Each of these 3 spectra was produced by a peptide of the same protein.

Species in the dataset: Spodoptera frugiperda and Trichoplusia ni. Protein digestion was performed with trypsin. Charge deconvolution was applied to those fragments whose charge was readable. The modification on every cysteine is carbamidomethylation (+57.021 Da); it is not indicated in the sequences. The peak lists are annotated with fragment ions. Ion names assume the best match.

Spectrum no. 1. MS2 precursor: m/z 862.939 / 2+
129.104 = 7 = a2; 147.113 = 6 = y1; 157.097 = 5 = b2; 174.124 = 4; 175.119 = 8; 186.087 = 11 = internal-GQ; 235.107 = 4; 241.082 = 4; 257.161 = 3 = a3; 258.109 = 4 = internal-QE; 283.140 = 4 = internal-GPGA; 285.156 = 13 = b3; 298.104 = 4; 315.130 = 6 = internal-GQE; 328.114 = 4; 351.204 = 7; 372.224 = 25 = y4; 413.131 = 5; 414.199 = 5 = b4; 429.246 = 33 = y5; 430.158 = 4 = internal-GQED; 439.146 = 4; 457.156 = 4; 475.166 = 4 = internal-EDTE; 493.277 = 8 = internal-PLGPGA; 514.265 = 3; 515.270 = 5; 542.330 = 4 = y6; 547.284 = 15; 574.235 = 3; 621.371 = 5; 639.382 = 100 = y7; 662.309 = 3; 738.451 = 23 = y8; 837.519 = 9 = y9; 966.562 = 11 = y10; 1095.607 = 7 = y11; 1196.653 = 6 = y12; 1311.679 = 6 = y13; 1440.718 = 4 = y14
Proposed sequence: VGQEDTEEVVPLGPGAK
Posterior probability: 99%
Close rivals: none close

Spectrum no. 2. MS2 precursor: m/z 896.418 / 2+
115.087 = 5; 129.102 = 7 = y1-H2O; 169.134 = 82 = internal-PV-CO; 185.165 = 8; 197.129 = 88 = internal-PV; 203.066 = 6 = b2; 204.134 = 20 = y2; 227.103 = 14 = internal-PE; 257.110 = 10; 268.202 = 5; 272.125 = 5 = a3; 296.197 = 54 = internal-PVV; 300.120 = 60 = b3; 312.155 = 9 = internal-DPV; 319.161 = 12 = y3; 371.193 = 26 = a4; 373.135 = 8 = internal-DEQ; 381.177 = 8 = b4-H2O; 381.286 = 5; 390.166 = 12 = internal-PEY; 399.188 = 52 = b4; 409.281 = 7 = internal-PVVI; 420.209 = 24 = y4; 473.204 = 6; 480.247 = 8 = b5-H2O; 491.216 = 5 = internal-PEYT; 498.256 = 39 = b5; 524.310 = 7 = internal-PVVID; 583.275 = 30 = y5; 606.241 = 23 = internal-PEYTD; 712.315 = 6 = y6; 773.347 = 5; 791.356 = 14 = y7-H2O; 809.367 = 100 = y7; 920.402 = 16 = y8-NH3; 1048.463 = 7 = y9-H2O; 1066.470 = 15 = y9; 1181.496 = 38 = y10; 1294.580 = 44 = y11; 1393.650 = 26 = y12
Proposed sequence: SDPVVIDEQPEYTDGK
Posterior probability: 99%
Close rivals: none close

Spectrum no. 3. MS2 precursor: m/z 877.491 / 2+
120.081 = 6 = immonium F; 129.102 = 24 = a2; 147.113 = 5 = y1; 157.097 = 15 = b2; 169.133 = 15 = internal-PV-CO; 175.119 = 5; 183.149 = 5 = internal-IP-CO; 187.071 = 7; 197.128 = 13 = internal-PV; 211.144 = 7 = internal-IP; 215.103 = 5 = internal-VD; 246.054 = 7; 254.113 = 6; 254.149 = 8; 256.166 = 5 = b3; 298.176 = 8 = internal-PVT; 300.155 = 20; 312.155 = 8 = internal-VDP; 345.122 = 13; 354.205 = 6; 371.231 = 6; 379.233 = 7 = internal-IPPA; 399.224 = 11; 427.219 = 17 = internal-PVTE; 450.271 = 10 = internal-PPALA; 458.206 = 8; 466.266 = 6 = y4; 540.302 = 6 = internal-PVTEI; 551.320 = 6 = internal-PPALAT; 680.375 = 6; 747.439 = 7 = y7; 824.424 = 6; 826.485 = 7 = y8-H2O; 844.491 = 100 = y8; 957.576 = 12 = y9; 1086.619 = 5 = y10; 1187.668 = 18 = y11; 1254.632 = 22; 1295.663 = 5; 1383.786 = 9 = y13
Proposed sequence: GVVDPVTEIPPALATFK
Posterior probability: 99%
Close rivals: none close

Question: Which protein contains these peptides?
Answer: Intermembrane lipid transfer protein VPS13B isoform X1 (LOC118268317, A0A9R0F2I5, Spodoptera frugiperda).